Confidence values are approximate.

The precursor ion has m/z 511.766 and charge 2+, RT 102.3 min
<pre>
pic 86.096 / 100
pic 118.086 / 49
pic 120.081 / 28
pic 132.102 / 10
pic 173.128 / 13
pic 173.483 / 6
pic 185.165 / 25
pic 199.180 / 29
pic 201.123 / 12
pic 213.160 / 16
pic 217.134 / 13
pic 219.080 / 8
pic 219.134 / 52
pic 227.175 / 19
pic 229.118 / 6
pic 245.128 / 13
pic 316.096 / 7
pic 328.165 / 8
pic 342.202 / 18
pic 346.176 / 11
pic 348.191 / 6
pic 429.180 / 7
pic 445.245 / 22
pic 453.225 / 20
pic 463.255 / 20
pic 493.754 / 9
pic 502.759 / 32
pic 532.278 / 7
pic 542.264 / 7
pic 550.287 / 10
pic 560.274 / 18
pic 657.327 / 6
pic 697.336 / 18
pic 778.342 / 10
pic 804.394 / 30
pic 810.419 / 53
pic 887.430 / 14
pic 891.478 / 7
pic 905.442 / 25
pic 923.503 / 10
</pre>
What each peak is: 86.096 -> imm L/I, 118.086 -> y1, 120.081 -> imm F, 199.180 -> a2, 201.123 -> y2-18, 217.134 -> internal PF-28, 219.080 -> internal MS, 219.134 -> y2, 227.175 -> b2, 229.118 -> internal LD, 245.128 -> internal PF, 328.165 -> internal PFT-18, 342.202 -> b3, 346.176 -> internal PFT, 348.191 -> y3-18, 445.245 -> y4-18, 463.255 -> y4, 502.759 -> prec-18^2, 532.278 -> y5-18, 542.264 -> b5-18, 550.287 -> y5, 560.274 -> b5, 657.327 -> b6, 778.342 -> y7-18, 804.394 -> b7, 887.430 -> b8-18, 905.442 -> b8
ID: ILDMSPFTV
Confidence: 99%
Modified residues: none
Chemical formula: C47H75N9O14S
Calculated mass: 1021.5154 Da
Share of listed intensity explained: 74%
Bond coverage: 7 of 8
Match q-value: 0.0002
Organism: Homo sapiens
Precursor neutral mass: 1021.517 Da

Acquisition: Origin (species): Homo sapiens. Sample conditions: run type: fraction series; strain: SK-N-MC expressing HLA-A*02:01; material: cells; health: Ewing sarcoma; treatment: interferon gamma; dose: 100 IU/mL; time: 24 h; extract: HLA class I peptides (bb7.2 immunoprecipitation); fraction: 2. There was no protease digestion in this experiment. Spectra from Orbitrap Fusion, fragmentation method HCD.